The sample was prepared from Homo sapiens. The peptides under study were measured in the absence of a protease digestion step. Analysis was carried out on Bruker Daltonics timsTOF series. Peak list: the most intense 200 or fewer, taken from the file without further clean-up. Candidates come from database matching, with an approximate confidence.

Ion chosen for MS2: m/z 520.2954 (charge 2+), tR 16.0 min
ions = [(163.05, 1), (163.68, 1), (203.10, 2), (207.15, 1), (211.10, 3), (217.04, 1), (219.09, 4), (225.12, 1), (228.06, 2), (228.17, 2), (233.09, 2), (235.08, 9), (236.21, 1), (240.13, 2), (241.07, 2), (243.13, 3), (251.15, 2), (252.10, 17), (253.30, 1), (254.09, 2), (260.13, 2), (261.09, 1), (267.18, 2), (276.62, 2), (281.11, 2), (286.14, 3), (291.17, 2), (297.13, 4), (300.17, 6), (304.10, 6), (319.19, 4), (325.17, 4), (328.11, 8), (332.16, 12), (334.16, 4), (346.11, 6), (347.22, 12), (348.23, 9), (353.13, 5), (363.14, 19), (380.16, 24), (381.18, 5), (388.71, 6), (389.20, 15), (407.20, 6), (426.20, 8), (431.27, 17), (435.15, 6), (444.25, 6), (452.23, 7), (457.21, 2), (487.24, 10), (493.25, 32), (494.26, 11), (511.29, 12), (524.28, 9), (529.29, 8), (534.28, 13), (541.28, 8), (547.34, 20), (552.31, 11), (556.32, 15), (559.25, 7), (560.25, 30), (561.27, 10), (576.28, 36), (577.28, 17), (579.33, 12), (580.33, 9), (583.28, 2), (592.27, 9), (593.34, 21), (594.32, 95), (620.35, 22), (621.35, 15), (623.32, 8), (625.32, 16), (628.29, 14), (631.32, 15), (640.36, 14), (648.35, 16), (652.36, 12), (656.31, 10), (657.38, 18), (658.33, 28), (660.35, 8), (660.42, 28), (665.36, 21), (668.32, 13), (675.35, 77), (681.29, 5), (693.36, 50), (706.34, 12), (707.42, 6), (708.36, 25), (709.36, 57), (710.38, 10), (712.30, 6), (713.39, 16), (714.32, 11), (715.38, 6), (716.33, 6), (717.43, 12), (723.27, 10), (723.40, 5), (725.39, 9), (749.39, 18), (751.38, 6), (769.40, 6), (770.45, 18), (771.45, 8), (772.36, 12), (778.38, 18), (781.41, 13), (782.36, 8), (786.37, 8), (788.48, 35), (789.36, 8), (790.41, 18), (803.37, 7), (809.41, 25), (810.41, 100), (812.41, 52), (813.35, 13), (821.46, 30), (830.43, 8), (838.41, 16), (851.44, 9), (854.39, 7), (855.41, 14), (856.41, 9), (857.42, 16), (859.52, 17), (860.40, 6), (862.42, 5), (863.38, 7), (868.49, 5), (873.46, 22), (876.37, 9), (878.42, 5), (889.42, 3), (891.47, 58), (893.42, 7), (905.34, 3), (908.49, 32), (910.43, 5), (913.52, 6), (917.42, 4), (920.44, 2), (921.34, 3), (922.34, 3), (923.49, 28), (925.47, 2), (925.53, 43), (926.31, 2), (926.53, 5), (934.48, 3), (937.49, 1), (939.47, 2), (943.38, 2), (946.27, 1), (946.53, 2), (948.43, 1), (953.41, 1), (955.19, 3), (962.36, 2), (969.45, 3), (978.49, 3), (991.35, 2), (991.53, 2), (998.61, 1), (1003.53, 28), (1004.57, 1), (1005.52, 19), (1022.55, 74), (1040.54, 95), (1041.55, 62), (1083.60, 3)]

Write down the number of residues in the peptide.
Length: 9 residues.

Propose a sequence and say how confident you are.
NHQLTVKSL, probability 0.99

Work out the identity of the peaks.
m/z 675.35: b6-H2O
m/z 891.47: b8-NH3
m/z 693.36: b6
m/z 925.53: y8
m/z 576.28: b5-H2O
m/z 788.48: y7
m/z 908.49: b8
m/z 493.25: b4
m/z 821.46: b7
m/z 660.42: y6
m/z 380.16: b3
m/z 665.36: a6
m/z 547.34: y5
m/z 363.14: b3-NH3
m/z 252.10: b2
m/z 577.28: b5-H2O M+1
m/z 347.22: y3
m/z 511.29: prec-H2O++
m/z 494.26: b4 M+1
m/z 235.08: b2-NH3
m/z 926.53: y8 M+1

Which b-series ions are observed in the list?
b2, b3, b4, b6, b7 and b8.

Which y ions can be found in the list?
y3, y5, y6, y7 and y8.

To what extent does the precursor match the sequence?
The m/z calculates to 520.2984, so the error is -5.7 ppm.

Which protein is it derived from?
Protein DOP1B (DOP1B, Q9Y3R5), residues 223 to 231.